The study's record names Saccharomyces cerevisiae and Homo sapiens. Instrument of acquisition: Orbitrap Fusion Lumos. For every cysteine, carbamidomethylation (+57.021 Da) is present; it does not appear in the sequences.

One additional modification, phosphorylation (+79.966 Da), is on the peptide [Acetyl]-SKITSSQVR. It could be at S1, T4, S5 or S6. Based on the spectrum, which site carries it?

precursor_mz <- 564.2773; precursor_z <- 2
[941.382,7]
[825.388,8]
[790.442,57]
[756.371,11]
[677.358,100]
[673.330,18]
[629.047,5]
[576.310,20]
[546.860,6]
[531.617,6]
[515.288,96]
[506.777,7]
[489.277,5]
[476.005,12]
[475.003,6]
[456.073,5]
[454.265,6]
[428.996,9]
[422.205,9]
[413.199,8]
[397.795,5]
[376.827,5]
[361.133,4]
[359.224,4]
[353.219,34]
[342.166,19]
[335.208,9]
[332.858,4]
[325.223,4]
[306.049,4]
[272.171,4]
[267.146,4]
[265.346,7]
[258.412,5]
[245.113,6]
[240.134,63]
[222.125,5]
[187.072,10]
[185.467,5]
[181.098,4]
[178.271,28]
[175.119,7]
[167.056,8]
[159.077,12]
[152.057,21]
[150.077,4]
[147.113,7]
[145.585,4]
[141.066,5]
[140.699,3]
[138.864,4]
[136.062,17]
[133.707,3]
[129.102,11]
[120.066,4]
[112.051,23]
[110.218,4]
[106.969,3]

y6 at 677.358 and y7 at 790.442 can be matched with the modification on S1, but not with it on T4. S1 fits y5 at 576.310, y6 at 677.358 and y7 at 790.442; the alternative, S5, fails to. It is S1, and not S6, that fits y5 at 576.310, y6 at 677.358 and y7 at 790.442. The modification resides on S1; written in full, [Acetyl]-S[Phospho]KITSSQVR.

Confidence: near certain
Peak identities: y1 at 175.119; b2-H3PO4 at 240.134; b3-H3PO4 at 353.219; b4-H3PO4 at 454.265; y4 at 489.277; precursor-H3PO4++ at 515.288; y5 at 576.310; y6 at 677.358; y7 at 790.442